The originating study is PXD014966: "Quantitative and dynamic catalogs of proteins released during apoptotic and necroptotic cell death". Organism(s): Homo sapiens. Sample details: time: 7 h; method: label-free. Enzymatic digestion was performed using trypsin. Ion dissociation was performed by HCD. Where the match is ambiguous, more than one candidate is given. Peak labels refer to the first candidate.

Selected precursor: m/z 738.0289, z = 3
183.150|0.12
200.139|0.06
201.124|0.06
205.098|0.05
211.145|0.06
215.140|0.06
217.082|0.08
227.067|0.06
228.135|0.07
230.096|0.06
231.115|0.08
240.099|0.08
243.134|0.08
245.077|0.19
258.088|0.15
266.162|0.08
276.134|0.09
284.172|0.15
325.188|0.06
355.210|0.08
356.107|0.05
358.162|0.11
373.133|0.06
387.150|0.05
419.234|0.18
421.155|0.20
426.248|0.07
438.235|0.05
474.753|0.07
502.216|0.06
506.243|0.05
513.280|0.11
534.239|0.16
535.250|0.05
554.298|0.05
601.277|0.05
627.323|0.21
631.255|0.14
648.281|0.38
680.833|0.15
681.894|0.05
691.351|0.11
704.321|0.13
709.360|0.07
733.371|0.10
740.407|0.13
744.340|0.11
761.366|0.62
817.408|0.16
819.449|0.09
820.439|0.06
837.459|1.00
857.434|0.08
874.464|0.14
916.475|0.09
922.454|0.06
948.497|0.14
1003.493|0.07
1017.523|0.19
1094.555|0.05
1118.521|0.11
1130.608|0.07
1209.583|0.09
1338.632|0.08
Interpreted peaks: internal PL-CO 183.150; internal LN-CO 200.139; internal PL 211.145; internal LE-CO 215.140; internal ED-CO 217.082; internal ED-H2O 227.067; internal LN 228.135; a2+ 230.096; internal LE 243.134; internal ED 245.077; b2+ 258.088; y2-H2O+ 266.162; y2+ 284.172; internal PLN 325.188; y3+ 355.210; internal LED 358.162; y8++ 419.234; b3+ 421.155; y4+ 426.248; y9-NH3++ 474.753; a4+ 506.243; y5+ 513.280; b4+ 534.239; internal PLNSAA 554.298; y6+ 627.323; b5-NH3+ 631.255; b5+ 648.281; a6+ 733.371; y7+ 740.407; b6-NH3+ 744.340; b6+ 761.366; y8-H2O+ 819.449; y8-NH3+ 820.439; y8+ 837.459; y9-NH3+ 948.497; b8+ 1003.493; y10+ 1094.555; b9+ 1118.521; y11+ 1209.583; y12+ 1338.632
Likeliest peptide: PC[Carbamidomethyl]YLNILEDEQPLNSAAHK
Assignment confidence: 99%
Other possibilities: none found
Chemical formula: C96H150N26O32S | Share of listed intensity explained: 74% | Backbone bonds with an ion: 15 of 18 | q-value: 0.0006 | Order taken from the database: P1-C2, E10-Q11, H18-K19